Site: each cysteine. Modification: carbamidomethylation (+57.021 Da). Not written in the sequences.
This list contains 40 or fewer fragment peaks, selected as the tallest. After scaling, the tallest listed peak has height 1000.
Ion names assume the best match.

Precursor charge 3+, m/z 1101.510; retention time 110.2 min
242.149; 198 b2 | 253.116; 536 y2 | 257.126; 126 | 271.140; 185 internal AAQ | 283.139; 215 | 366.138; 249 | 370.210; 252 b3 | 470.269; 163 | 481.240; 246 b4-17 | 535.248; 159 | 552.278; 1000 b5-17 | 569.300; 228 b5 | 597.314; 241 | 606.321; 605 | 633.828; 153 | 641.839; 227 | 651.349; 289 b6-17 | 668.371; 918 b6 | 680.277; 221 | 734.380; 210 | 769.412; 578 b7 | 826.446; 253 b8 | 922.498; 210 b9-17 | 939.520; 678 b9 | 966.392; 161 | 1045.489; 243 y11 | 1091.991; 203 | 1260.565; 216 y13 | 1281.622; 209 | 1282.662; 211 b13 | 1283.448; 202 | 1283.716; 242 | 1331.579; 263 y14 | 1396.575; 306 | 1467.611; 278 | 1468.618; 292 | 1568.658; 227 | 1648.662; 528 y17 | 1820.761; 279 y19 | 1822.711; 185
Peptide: QLQQAVTGISNAAQATASDDASQHQGGGGGELAY selected as M+1, 50%; alternatively QLQQAVTGISNAAQ(+0.98)ATASDDASQHQGGGGGELAY, 40%
From protein: Catenin alpha-1 (CTNNA1, P35221); Position in protein: 247-280; Organism: Homo sapiens; Precursor neutral mass: 3301.508 Da (M+1 peak)

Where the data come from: Taxon: Homo sapiens. The sample: material: cultured cells; medium: RPMI 1640 with 10% fetal calf serum. The technique used to fragment the peptides was HCD.